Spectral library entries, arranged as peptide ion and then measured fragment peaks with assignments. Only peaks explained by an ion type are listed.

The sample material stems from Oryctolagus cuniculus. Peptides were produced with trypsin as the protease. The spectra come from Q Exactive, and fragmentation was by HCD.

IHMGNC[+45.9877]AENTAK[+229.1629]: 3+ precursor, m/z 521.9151
[102.06:32] "imm. E",[104.05:7] "imm. M",[110.07:92] "imm. H",[223.16:11] "a2",[230.17:47] "tag ion",
[251.15:77] "b2",[269.11:12] "internal HM",[303.11:12] "internal MGN",[321.07:8] "internal GNC[+45.9877]",[376.28:100] "y1",
[382.19:21] "b3",[440.17:9] "internal HMGN",[447.31:91] "y2",[548.36:23] "y3",[553.26:19] "b5",
[644.39:11] "y4-H2O",[645.37:8] "y4-NH3",[662.40:17] "y4",[674.25:8] "a6",[702.25:29] "b6",
[774.43:9] "y5-NH3"
Estimated probability: 99%

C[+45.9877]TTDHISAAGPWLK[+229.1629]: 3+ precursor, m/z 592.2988
[110.07:42] "imm. H",[122.01:4] "a1",[155.08:16] "internal GP",[159.09:25] "imm. W",[223.06:4] "a2",
[225.10:5] "internal DH-CO",[230.17:26] "tag ion",[251.05:5] "b2",[251.15:6] "internal HI",[253.09:5] "internal DH",
[256.14:15] "internal PW-CO",[284.14:14] "internal PW",[329.71:3] "y3-NH3 2+",[341.16:3] "internal GPW",[354.14:6] "internal TDH",
[376.28:100] "y1",[489.36:85] "y2",[576.19:23] "a5",[604.18:22] "b5",[675.44:32] "y3",
[689.27:7] "a6",[717.27:13] "b6",[772.49:4] "y4",[786.29:6] "b7-H2O",[804.30:11] "b7",
[857.33:7] "b8-H2O",[875.34:6] "b8",[946.37:6] "b9",[1003.40:14] "b10"
Estimated probability: 99%